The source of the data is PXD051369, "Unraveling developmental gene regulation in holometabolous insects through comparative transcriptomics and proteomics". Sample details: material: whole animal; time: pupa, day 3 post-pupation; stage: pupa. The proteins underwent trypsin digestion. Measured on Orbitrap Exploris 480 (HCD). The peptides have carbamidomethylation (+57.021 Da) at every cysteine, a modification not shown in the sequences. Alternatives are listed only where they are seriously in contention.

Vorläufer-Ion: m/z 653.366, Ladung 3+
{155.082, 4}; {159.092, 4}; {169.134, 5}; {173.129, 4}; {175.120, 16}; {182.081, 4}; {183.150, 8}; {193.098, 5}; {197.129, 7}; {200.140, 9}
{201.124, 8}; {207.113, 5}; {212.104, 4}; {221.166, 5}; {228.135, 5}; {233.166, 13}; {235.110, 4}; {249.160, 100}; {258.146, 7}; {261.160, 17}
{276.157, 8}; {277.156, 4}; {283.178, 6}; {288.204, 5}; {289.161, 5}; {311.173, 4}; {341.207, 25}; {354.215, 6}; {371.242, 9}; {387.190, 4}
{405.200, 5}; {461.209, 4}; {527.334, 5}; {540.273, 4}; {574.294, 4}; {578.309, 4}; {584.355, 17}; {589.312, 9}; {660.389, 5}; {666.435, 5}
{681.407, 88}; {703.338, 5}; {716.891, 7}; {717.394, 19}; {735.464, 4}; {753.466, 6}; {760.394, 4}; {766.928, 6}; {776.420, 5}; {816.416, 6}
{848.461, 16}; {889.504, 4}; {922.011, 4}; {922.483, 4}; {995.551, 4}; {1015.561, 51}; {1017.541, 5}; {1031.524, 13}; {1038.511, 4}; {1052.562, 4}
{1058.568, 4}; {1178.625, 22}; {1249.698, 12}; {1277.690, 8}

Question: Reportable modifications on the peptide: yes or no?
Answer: No modification to report.

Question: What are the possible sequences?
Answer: VRPISLSFDYVPGGVPVR, firm, 99%

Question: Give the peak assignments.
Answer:
175.120 y_1
212.104 int. PGG
311.173 int. VPGG
341.207 y_7^2
354.215 y_3-NH3
371.242 y_3
527.334 y_5
584.355 y_6
666.435 b_6
681.407 y_7
753.466 b_7
1015.561 b_9
1058.568 y_10
1178.625 b_10
1249.698 a_11
1277.690 b_11

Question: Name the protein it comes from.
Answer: Peptidase S1 domain-containing protein (A0A8R2HMN3), residues 172 to 189 (other genes whose proteins hold it: 3).

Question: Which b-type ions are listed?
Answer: b6, b7, b9, b10 and b11.

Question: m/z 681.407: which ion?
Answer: The ion at m/z 681.407 is y_7, corresponding to the last 7 residues (PGGVPVR), charge 1+.

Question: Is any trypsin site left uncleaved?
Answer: No missed cleavages.